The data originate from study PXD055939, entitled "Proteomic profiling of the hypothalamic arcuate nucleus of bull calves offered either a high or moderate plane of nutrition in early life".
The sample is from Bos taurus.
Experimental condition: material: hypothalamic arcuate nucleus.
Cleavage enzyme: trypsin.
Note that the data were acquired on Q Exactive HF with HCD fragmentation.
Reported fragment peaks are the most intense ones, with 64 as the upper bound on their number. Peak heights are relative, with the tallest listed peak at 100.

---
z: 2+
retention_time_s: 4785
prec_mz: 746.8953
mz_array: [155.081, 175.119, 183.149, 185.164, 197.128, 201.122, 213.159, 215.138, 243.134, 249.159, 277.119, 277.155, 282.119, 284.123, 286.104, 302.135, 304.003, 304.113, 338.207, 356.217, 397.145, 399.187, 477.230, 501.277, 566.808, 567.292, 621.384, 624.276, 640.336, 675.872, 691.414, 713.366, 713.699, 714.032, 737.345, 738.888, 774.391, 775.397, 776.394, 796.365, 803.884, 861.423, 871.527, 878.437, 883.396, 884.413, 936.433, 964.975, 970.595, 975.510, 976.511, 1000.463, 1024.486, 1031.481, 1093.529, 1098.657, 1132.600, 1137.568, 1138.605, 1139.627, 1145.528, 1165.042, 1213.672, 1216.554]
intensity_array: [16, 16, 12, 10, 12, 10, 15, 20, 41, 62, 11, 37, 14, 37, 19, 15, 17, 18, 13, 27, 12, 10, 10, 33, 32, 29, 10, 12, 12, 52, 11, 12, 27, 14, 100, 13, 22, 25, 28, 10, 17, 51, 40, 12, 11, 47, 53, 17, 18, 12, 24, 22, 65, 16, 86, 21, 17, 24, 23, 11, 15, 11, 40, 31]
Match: ELLLYSC[+57.0215]LPQTR
Estimated confidence: 0.99
PTMs: carbamidomethylation on C7 | Chemical formula: C66H109N17O20S | Calculated mass: 1491.7756 Da | Precursor error: +0.3 ppm | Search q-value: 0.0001 | Measured neutral mass: 1491.776 Da | Residues the ladder does not order: E1-L2, C7-L8, P9-T11
Matched peaks: 175.119 y1; 501.277 y4; 774.391 y6; 861.423 y7; 1024.486 y8; 1137.568 y9; 243.134 b2; 356.217 b3; 338.207 b3-H2O; 215.138 a2
Probably mixed in: IYANFFPYGDASK/2 at m/z 746.86, with 277.155 b2; 477.230 y5; 737.345 y7; 884.413 y8; 1031.481 y9; 1145.528 y10; 1216.554 y11